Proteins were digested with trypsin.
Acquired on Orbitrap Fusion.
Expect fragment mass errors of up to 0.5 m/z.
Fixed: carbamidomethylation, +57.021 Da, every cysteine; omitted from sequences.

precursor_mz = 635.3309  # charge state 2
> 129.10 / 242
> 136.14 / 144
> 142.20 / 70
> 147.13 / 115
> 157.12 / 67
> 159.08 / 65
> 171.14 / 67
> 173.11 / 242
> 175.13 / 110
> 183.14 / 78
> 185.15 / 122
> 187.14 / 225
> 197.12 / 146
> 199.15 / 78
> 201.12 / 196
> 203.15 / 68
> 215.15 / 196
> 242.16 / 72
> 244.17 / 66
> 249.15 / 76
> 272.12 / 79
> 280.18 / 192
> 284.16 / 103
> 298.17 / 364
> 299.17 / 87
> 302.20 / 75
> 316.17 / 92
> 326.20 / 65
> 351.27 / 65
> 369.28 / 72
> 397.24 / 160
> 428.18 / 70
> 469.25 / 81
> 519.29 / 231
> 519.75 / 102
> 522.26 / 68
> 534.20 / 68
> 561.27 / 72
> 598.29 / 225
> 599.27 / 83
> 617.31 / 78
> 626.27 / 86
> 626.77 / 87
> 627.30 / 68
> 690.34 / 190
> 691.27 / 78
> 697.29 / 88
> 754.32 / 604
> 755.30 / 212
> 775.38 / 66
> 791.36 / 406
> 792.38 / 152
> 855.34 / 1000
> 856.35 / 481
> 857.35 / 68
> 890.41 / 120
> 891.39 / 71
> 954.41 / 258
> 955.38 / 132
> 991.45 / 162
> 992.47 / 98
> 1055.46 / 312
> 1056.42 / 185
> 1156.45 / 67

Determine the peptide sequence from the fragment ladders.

Since the precursor at m/z 635.3309 has charge 2+, its neutral mass is 1268.647 Da.

y series (read from the C-terminus; start 19.018, water plus a proton):
y1 175.13: +156.11 = R
y3 469.25: +294.12 = a gap that may be F + F, or F + M(+15.99), or M + Y, or M(+15.99) + M(+15.99) (this step gives no order)
y4 598.29: +129.04 = E
y5 697.29: +99.00 = V
y6 754.32: +57.03 = G
y7 855.34: +101.02 = T
y8 954.41: +99.07 = V
y9 1055.46: +101.05 = T
y10 1156.45: +100.99 = T
Delta mass, final y ion to intact peptide (MH+): 113.20 = L/I

Series: b; read from: N-terminus; start: a proton (1.007):
b2 215.15: +214.14 = a gap that may be D + V, or L/I + T (this step gives no order)
b3 316.17: +101.02 = T

The steps fix LTTVTGVE<294.12>R, where a mass stands for residues that they leave open. Leu and Ile weigh the same, so both are written L.

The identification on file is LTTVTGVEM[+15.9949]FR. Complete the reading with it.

294.12 Da is M[+15.9949]F, whose residues add up to 294.104.
The whole peptide comes to 1268.643 Da, against 1268.647 measured.

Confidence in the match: firm, 99%
Peak identities:
m/z 157.12: y1-H2O
m/z 175.13: y1
m/z 187.14: a2
m/z 197.12: b2-H2O
m/z 215.15: b2
m/z 298.17: b3-H2O
m/z 316.17: b3
m/z 397.24: b4-H2O
m/z 428.18: y7++
m/z 469.25: y3
m/z 519.29: y9-H2O++
m/z 598.29: y4
m/z 599.27: y4 iso1
m/z 626.27: p-H2O++
m/z 697.29: y5
m/z 754.32: y6
m/z 755.30: y6 iso1
m/z 855.34: y7
m/z 856.35: y7 iso1
m/z 954.41: y8
m/z 955.38: y8 iso1
m/z 1055.46: y9
m/z 1056.42: y9 iso1
m/z 1156.45: y10